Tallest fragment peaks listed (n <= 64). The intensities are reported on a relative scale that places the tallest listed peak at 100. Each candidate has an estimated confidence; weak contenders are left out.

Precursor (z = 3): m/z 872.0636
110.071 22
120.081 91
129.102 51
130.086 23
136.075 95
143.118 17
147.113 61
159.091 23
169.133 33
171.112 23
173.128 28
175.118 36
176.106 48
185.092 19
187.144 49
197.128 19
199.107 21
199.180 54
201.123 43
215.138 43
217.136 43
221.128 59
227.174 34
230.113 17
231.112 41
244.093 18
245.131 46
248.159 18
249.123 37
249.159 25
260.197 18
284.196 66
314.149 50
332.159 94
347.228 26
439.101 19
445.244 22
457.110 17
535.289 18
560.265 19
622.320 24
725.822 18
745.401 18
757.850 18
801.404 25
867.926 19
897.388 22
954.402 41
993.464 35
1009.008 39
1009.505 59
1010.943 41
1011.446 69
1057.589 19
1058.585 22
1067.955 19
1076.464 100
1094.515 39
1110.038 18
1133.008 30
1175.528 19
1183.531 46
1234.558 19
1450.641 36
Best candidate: unidentified
Observed mass: 2613.169 Da

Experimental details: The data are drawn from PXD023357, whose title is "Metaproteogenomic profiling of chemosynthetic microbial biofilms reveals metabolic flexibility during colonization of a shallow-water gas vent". Conditions of this sample: organism: microbial mat metagenome (Epsilon- and Gammaproteobacteria); material: filamentous microbial biofilm; setting: shallow-water marine gas vent, about 3 m depth; extract: total protein, Laemmli buffer and urea, in-gel trypsin digest; method: label-free nanoLC-MS/MS, C18, Q Exactive HF, data-dependent acquisition. Protease used: trypsin.